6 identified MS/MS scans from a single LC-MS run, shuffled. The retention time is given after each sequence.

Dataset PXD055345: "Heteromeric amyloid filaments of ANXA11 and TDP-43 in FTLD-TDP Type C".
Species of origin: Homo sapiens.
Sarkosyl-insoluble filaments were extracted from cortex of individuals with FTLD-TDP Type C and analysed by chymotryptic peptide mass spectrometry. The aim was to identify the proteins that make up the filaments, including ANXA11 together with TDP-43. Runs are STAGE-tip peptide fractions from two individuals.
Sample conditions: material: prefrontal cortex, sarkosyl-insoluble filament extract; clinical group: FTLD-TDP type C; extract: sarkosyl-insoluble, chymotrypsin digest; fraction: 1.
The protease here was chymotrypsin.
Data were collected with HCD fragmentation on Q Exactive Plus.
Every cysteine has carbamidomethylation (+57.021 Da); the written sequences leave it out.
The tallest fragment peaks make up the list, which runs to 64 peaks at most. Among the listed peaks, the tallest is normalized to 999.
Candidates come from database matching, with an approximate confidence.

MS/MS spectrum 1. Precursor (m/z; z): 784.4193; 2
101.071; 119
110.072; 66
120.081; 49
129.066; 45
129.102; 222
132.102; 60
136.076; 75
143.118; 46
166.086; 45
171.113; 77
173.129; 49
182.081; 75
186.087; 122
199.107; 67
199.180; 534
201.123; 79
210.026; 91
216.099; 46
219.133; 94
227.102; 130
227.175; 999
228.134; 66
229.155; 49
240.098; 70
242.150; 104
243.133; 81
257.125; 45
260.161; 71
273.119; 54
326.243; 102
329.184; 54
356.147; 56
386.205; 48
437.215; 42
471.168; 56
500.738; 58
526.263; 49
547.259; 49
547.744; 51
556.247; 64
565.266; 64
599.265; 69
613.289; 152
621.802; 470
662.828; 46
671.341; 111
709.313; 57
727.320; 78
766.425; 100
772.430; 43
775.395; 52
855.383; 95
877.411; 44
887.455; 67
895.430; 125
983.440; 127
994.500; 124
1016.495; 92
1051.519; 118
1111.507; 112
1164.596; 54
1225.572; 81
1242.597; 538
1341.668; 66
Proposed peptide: LIVPEEDKQQQQL (99%)
Fragment matches:
101.071; 119 (immonium Q)
110.072; 66 (n/a)
120.081; 49 (n/a)
129.066; 45 (n/a)
129.102; 222 (n/a)
132.102; 60 (y1)
136.076; 75 (n/a)
143.118; 46 (n/a)
166.086; 45 (n/a)
171.113; 77 (n/a)
173.129; 49 (n/a)
182.081; 75 (n/a)
186.087; 122 (n/a)
199.107; 67 (internal PE-CO)
199.180; 534 (a2)
201.123; 79 (n/a)
210.026; 91 (n/a)
216.099; 46 (n/a)
219.133; 94 (n/a)
227.102; 130 (internal PE)
227.175; 999 (b2)
228.134; 66 (n/a)
229.155; 49 (n/a)
240.098; 70 (n/a)
242.150; 104 (y2-H2O)
243.133; 81 (y2-NH3)
257.125; 45 (internal QQ)
260.161; 71 (y2)
273.119; 54 (n/a)
326.243; 102 (b3)
329.184; 54 (n/a)
356.147; 56 (internal PEE)
386.205; 48 (n/a)
437.215; 42 (n/a)
471.168; 56 (internal PEED)
500.738; 58 (n/a)
526.263; 49 (n/a)
547.259; 49 (n/a)
547.744; 51 (n/a)
556.247; 64 (n/a)
565.266; 64 (n/a)
599.265; 69 (internal PEEDK)
613.289; 152 (y10-NH3(2+))
621.802; 470 (y10(2+))
662.828; 46 (y11-NH3(2+))
671.341; 111 (y11(2+))
709.313; 57 (n/a)
727.320; 78 (internal PEEDKQ)
766.425; 100 (n/a)
772.430; 43 (y6)
775.395; 52 (n/a)
855.383; 95 (n/a)
877.411; 44 (n/a)
887.455; 67 (y7)
895.430; 125 (n/a)
983.440; 127 (n/a)
994.500; 124 (n/a)
1016.495; 92 (y8)
1051.519; 118 (n/a)
1111.507; 112 (n/a)
1164.596; 54 (n/a)
1225.572; 81 (y10-NH3)
1242.597; 538 (y10)
1341.668; 66 (y11)
Probably mixed in: EAVHQTTQVGLGQSL (2+, m/z 784.41): y2 at 219.133 | b4 at 437.215 | b8 at 895.430 | b9 at 994.500 | b10 at 1051.519 | b11 at 1164.596
RT: 59.5 min

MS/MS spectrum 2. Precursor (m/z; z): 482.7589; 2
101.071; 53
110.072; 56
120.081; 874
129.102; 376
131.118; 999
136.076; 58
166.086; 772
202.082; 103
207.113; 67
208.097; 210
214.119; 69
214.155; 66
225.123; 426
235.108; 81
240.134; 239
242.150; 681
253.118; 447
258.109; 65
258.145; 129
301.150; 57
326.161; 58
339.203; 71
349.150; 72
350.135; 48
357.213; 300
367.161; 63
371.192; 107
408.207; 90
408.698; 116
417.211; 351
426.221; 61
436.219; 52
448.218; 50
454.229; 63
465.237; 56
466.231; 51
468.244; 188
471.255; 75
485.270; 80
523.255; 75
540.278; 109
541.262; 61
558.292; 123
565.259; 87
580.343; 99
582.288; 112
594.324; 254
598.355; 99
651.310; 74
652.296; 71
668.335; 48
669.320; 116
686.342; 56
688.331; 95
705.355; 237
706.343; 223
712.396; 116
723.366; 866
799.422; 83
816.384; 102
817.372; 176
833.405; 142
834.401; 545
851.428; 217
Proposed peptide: LQEKVNSF (99%)
Fragment matches:
101.071; 53 (immonium Q)
110.072; 56 (n/a)
120.081; 874 (immonium F)
129.102; 376 (n/a)
131.118; 999 (n/a)
136.076; 58 (n/a)
166.086; 772 (y1)
202.082; 103 (internal NS)
207.113; 67 (n/a)
208.097; 210 (n/a)
214.119; 69 (internal VN)
214.155; 66 (a2)
225.123; 426 (b2-NH3)
235.108; 81 (y2-H2O)
240.134; 239 (internal EK-H2O)
242.150; 681 (b2)
253.118; 447 (y2)
258.109; 65 (internal QE)
258.145; 129 (internal EK)
301.150; 57 (internal VNS)
326.161; 58 (n/a)
339.203; 71 (internal EKV-H2O)
349.150; 72 (y3-H2O)
350.135; 48 (y3-NH3)
357.213; 300 (internal EKV)
367.161; 63 (y3)
371.192; 107 (b3)
408.207; 90 (n/a)
408.698; 116 (n/a)
417.211; 351 (y7-H2O(2+))
426.221; 61 (y7(2+))
436.219; 52 (n/a)
448.218; 50 (y4-H2O)
454.229; 63 (n/a)
465.237; 56 (n/a)
466.231; 51 (y4)
468.244; 188 (n/a)
471.255; 75 (internal EKVN)
485.270; 80 (internal QEKV)
523.255; 75 (n/a)
540.278; 109 (n/a)
541.262; 61 (n/a)
558.292; 123 (n/a)
565.259; 87 (n/a)
580.343; 99 (b5-H2O)
582.288; 112 (n/a)
594.324; 254 (y5)
598.355; 99 (b5)
651.310; 74 (n/a)
652.296; 71 (n/a)
668.335; 48 (n/a)
669.320; 116 (n/a)
686.342; 56 (n/a)
688.331; 95 (n/a)
705.355; 237 (y6-H2O)
706.343; 223 (y6-NH3)
712.396; 116 (b6)
723.366; 866 (y6)
799.422; 83 (n/a)
816.384; 102 (n/a)
817.372; 176 (n/a)
833.405; 142 (n/a)
834.401; 545 (y7-NH3)
851.428; 217 (y7)
RT: 36.2 min

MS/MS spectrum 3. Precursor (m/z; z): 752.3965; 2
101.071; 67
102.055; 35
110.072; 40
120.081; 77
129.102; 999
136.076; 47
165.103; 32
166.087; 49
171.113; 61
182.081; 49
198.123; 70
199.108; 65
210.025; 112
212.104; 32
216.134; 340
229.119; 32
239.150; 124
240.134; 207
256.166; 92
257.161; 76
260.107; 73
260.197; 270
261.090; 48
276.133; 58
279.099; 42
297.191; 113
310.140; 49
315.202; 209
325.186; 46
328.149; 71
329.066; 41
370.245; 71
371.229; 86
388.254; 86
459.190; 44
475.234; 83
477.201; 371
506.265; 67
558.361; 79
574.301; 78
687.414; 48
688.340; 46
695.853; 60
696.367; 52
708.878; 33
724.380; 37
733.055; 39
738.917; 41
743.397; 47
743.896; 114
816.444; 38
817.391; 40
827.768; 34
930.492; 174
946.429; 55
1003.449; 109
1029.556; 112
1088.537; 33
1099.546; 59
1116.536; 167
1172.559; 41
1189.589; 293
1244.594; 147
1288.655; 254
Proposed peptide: SKVCVNEEGIQKL (99%)
Fragment matches:
101.071; 67 (immonium Q)
102.055; 35 (immonium E)
110.072; 40 (n/a)
120.081; 77 (n/a)
129.102; 999 (n/a)
136.076; 47 (n/a)
165.103; 32 (n/a)
166.087; 49 (n/a)
171.113; 61 (internal GI)
182.081; 49 (n/a)
198.123; 70 (b2-H2O)
199.108; 65 (b2-NH3)
210.025; 112 (n/a)
212.104; 32 (n/a)
216.134; 340 (b2)
229.119; 32 (n/a)
239.150; 124 (n/a)
240.134; 207 (n/a)
256.166; 92 (n/a)
257.161; 76 (internal QK)
260.107; 73 (internal VC)
260.197; 270 (y2)
261.090; 48 (n/a)
276.133; 58 (n/a)
279.099; 42 (n/a)
297.191; 113 (b3-H2O)
310.140; 49 (n/a)
315.202; 209 (b3)
325.186; 46 (n/a)
328.149; 71 (n/a)
329.066; 41 (n/a)
370.245; 71 (y3-H2O)
371.229; 86 (y3-NH3)
388.254; 86 (y3)
459.190; 44 (n/a)
475.234; 83 (b4)
477.201; 371 (n/a)
506.265; 67 (n/a)
558.361; 79 (y5)
574.301; 78 (b5)
687.414; 48 (n/a)
688.340; 46 (b6)
695.853; 60 (n/a)
696.367; 52 (n/a)
708.878; 33 (y12(2+))
724.380; 37 (n/a)
733.055; 39 (n/a)
738.917; 41 (n/a)
743.397; 47 (n/a)
743.896; 114 (n/a)
816.444; 38 (y7)
817.391; 40 (b7)
827.768; 34 (n/a)
930.492; 174 (y8)
946.429; 55 (b8)
1003.449; 109 (b9)
1029.556; 112 (y9)
1088.537; 33 (a10)
1099.546; 59 (n/a)
1116.536; 167 (b10)
1172.559; 41 (y10-NH3)
1189.589; 293 (y10)
1244.594; 147 (b11)
1288.655; 254 (y11)
RT: 47.9 min

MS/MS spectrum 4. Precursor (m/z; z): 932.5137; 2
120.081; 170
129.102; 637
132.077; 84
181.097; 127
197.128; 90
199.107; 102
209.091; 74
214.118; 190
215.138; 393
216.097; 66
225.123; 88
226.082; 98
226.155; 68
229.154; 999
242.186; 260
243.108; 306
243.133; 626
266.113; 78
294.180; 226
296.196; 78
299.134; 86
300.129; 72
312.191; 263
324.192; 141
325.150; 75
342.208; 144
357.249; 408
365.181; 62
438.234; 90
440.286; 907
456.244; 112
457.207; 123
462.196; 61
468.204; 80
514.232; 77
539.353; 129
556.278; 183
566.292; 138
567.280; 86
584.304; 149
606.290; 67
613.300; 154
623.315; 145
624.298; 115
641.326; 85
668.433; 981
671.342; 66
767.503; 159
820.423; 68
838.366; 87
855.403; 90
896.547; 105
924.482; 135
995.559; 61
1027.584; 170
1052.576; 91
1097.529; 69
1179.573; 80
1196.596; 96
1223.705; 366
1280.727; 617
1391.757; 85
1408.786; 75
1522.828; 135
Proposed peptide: ELVNQGPVMEVPTLKPL (99%)
Fragment matches:
120.081; 170 (n/a)
129.102; 637 (n/a)
132.077; 84 (n/a)
181.097; 127 (internal PT-H2O)
197.128; 90 (internal PV)
199.107; 102 (internal PT)
209.091; 74 (n/a)
214.118; 190 (internal VN)
215.138; 393 (a2)
216.097; 66 (n/a)
225.123; 88 (b2-H2O)
226.082; 98 (n/a)
226.155; 68 (internal KP)
229.154; 999 (y2)
242.186; 260 (internal LK)
243.108; 306 (internal NQ)
243.133; 626 (b2)
266.113; 78 (n/a)
294.180; 226 (internal PTL-H2O)
296.196; 78 (n/a)
299.134; 86 (n/a)
300.129; 72 (internal NQG)
312.191; 263 (internal PTL)
324.192; 141 (b3-H2O)
325.150; 75 (n/a)
342.208; 144 (n/a)
357.249; 408 (y3)
365.181; 62 (n/a)
438.234; 90 (b4-H2O)
440.286; 907 (internal PTLK)
456.244; 112 (b4)
457.207; 123 (n/a)
462.196; 61 (n/a)
468.204; 80 (n/a)
514.232; 77 (n/a)
539.353; 129 (n/a)
556.278; 183 (internal PVMEV)
566.292; 138 (b5-H2O)
567.280; 86 (b5-NH3)
584.304; 149 (b5)
606.290; 67 (n/a)
613.300; 154 (n/a)
623.315; 145 (b6-H2O)
624.298; 115 (b6-NH3)
641.326; 85 (b6)
668.433; 981 (y6)
671.342; 66 (n/a)
767.503; 159 (y7)
820.423; 68 (b8-NH3)
838.366; 87 (n/a)
855.403; 90 (n/a)
896.547; 105 (y8)
924.482; 135 (n/a)
995.559; 61 (n/a)
1027.584; 170 (y9)
1052.576; 91 (n/a)
1097.529; 69 (b10)
1179.573; 80 (b11-NH3)
1196.596; 96 (b11)
1223.705; 366 (y11)
1280.727; 617 (y12)
1391.757; 85 (y13-NH3)
1408.786; 75 (y13)
1522.828; 135 (y14)
RT: 95.9 min

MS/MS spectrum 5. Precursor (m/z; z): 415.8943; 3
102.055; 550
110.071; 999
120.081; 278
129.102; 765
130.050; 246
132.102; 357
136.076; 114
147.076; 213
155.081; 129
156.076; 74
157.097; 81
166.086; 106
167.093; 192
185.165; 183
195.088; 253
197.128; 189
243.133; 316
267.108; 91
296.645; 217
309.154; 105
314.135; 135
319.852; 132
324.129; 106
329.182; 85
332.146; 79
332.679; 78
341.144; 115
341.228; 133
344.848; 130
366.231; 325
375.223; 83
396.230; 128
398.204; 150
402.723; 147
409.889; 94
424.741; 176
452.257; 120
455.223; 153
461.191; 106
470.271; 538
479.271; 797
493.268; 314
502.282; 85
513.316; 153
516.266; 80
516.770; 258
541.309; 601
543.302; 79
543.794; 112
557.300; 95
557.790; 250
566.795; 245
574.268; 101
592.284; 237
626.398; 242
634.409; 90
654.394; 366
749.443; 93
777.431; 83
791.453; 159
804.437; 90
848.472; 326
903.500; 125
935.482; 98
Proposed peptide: RAIEALHGHEL (99%)
Fragment matches:
102.055; 550 (immonium E)
110.071; 999 (immonium H)
120.081; 278 (n/a)
129.102; 765 (n/a)
130.050; 246 (n/a)
132.102; 357 (y1)
136.076; 114 (n/a)
147.076; 213 (n/a)
155.081; 129 (n/a)
156.076; 74 (n/a)
157.097; 81 (n/a)
166.086; 106 (n/a)
167.093; 192 (internal HG-CO)
185.165; 183 (n/a)
195.088; 253 (internal HG)
197.128; 189 (n/a)
243.133; 316 (y2-H2O)
267.108; 91 (internal HE)
296.645; 217 (y5(2+))
309.154; 105 (n/a)
314.135; 135 (n/a)
319.852; 132 (n/a)
324.129; 106 (internal GHE)
329.182; 85 (n/a)
332.146; 79 (internal HGH)
332.679; 78 (n/a)
341.144; 115 (n/a)
341.228; 133 (b3)
344.848; 130 (n/a)
366.231; 325 (n/a)
375.223; 83 (n/a)
396.230; 128 (b7(2+))
398.204; 150 (y3)
402.723; 147 (n/a)
409.889; 94 (prec-H2O(3+))
424.741; 176 (b8(2+))
452.257; 120 (b4-H2O)
455.223; 153 (y4)
461.191; 106 (internal HGHE)
470.271; 538 (b4)
479.271; 797 (n/a)
493.268; 314 (b9(2+))
502.282; 85 (n/a)
513.316; 153 (a5)
516.266; 80 (n/a)
516.770; 258 (n/a)
541.309; 601 (b5)
543.302; 79 (n/a)
543.794; 112 (n/a)
557.300; 95 (n/a)
557.790; 250 (b10(2+))
566.795; 245 (n/a)
574.268; 101 (y5-H2O)
592.284; 237 (y5)
626.398; 242 (a6)
634.409; 90 (n/a)
654.394; 366 (b6)
749.443; 93 (n/a)
777.431; 83 (n/a)
791.453; 159 (b7)
804.437; 90 (n/a)
848.472; 326 (b8)
903.500; 125 (n/a)
935.482; 98 (n/a)
RT: 33.0 min

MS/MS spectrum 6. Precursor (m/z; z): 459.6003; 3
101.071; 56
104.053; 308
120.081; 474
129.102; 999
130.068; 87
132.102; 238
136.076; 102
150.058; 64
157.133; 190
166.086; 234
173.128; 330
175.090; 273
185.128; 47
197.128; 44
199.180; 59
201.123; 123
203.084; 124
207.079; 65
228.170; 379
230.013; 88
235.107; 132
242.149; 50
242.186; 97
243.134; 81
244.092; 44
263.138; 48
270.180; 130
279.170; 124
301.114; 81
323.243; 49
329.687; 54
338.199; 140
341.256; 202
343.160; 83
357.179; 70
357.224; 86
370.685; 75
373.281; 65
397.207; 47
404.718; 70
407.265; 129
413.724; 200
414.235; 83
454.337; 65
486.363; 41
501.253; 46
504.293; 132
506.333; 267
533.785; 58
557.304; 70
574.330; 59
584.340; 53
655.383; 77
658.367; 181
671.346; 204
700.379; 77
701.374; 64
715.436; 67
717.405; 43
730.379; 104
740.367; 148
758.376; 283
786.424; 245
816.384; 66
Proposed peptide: AIRESNSIVKIF (99%)
Fragment matches:
101.071; 56 (n/a)
104.053; 308 (n/a)
120.081; 474 (immonium F)
129.102; 999 (n/a)
130.068; 87 (n/a)
132.102; 238 (n/a)
136.076; 102 (n/a)
150.058; 64 (n/a)
157.133; 190 (a2)
166.086; 234 (y1)
173.128; 330 (n/a)
175.090; 273 (n/a)
185.128; 47 (b2)
197.128; 44 (n/a)
199.180; 59 (n/a)
201.123; 123 (n/a)
203.084; 124 (n/a)
207.079; 65 (n/a)
228.170; 379 (n/a)
230.013; 88 (n/a)
235.107; 132 (n/a)
242.149; 50 (n/a)
242.186; 97 (n/a)
243.134; 81 (n/a)
244.092; 44 (n/a)
263.138; 48 (n/a)
270.180; 130 (n/a)
279.170; 124 (y2)
301.114; 81 (n/a)
323.243; 49 (n/a)
329.687; 54 (n/a)
338.199; 140 (n/a)
341.256; 202 (internal IVK)
343.160; 83 (n/a)
357.179; 70 (n/a)
357.224; 86 (n/a)
370.685; 75 (b7-H2O(2+))
373.281; 65 (n/a)
397.207; 47 (n/a)
404.718; 70 (n/a)
407.265; 129 (y3)
413.724; 200 (n/a)
414.235; 83 (internal NSIV)
454.337; 65 (internal IVKI)
486.363; 41 (n/a)
501.253; 46 (n/a)
504.293; 132 (n/a)
506.333; 267 (y4)
533.785; 58 (n/a)
557.304; 70 (b5)
574.330; 59 (n/a)
584.340; 53 (n/a)
655.383; 77 (n/a)
658.367; 181 (n/a)
671.346; 204 (b6)
700.379; 77 (n/a)
701.374; 64 (n/a)
715.436; 67 (n/a)
717.405; 43 (n/a)
730.379; 104 (a7)
740.367; 148 (b7-H2O)
758.376; 283 (b7)
786.424; 245 (n/a)
816.384; 66 (n/a)
RT: 77.6 min